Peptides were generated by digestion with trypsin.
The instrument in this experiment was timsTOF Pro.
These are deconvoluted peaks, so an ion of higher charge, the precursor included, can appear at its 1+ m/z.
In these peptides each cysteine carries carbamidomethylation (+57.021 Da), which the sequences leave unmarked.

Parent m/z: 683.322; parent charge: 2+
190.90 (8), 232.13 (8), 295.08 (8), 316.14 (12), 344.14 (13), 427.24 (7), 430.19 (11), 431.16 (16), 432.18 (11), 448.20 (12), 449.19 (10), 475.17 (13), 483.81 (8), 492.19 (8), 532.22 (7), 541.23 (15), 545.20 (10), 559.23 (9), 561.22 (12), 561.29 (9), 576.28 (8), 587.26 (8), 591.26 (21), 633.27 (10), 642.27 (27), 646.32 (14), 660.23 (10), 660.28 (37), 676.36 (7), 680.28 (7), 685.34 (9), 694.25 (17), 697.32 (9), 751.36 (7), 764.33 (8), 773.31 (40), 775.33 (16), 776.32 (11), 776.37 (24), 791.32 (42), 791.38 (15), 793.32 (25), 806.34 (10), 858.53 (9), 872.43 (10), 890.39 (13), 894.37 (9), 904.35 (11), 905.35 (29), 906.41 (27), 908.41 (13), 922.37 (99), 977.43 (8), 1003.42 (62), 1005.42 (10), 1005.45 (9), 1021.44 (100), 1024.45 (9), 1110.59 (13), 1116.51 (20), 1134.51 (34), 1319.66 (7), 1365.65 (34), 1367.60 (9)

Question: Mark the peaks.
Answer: {"344.14": "b3", "492.19": "int. QTMM", "541.23": "b5-H2O", "559.23": "b5", "642.27": "b6-H2O", "660.28": "b6", "773.31": "b7-H2O", "791.32": "b7", "894.37": "a8", "904.35": "b8-H2O", "922.37": "b8", "1003.42": "b9-H2O", "1021.44": "b9", "1116.51": "b10-H2O", "1134.51": "b10", "1365.65": "p"}

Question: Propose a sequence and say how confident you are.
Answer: DLDSQTMMVLVN
Confidence in the match: confident

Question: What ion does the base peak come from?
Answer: Identity of m/z 1021.44: b9 - the first 9 residues (DLDSQTMMV), charge 1+.